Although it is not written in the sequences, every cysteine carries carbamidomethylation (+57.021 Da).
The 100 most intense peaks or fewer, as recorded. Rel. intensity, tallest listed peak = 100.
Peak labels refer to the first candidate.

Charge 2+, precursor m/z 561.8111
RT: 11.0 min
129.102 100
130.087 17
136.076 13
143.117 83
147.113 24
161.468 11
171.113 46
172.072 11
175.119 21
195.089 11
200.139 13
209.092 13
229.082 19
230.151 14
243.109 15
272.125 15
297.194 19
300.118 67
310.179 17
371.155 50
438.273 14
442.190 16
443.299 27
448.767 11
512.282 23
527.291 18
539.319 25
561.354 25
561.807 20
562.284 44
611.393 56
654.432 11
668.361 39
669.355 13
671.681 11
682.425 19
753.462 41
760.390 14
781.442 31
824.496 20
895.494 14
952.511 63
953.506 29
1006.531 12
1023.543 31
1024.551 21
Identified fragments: y1 at 147.113, y2 at 310.179, y3 at 438.273, y4 at 539.319, y5 at 668.361, y6 at 781.442, y7 at 895.494, y8 at 952.511, y9 at 1023.543, y9++ at 512.282, b2 at 171.113, y1-H2O at 129.102, y1-NH3 at 130.087, y9-NH3 at 1006.531, a2 at 143.117, a3 at 200.139, internal GN at 172.072, internal TK at 230.151, internal AGN at 243.109, Y immonium at 136.076, y8 isotope at 953.506, y9 isotope at 1024.551
Best candidate: VAGNLETKYK (confident)
Modifications: none | Precursor mass error: -0.4 ppm | Bonds covered: 9 of 9 | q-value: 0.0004 | Measured neutral mass: 1121.608 Da | Stretches of unproven order: none

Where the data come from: The enzyme used for digestion was trypsin. Source instrument: Q Exactive HF.